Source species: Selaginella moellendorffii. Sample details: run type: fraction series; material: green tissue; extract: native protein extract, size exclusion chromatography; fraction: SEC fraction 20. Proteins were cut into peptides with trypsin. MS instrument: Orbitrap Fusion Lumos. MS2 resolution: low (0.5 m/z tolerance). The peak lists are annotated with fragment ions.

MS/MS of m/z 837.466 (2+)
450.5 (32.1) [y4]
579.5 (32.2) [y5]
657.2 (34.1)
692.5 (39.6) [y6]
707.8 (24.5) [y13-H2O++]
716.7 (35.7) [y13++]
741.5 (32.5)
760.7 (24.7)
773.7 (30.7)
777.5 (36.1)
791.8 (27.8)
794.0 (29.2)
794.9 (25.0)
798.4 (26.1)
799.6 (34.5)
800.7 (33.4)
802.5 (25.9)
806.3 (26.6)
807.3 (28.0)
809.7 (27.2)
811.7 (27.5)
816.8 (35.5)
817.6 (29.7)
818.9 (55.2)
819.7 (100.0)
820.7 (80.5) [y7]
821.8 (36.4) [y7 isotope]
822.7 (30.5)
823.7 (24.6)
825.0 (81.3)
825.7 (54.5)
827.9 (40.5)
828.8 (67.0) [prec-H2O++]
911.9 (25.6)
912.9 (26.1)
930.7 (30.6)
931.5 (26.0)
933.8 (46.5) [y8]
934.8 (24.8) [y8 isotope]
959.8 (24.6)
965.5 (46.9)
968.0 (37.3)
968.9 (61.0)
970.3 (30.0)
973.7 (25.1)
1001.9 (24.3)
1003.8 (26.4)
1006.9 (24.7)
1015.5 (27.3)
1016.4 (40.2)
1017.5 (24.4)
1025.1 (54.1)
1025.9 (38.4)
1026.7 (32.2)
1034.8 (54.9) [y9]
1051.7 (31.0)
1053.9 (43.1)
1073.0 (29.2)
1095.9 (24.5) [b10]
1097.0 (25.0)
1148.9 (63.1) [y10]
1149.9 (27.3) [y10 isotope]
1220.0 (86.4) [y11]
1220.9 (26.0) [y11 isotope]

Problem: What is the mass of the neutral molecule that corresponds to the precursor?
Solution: The m/z less the proton mass (1.00728), all multiplied by 2, is 1672.917 Da.

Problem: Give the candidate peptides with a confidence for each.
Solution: IELVANTLQLEGFAR
ID confidence: 99%
Alternative assignments: n/a

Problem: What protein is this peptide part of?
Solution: ATP-grasp domain-containing protein (SELMODRAFT_184333, D8T0H1), residues 787 to 801 (shared; other genes: 1).

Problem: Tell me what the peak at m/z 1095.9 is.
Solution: m/z 1095.9 is assigned as b10, that is, the first 10 residues (IELVANTLQL), charge 1+.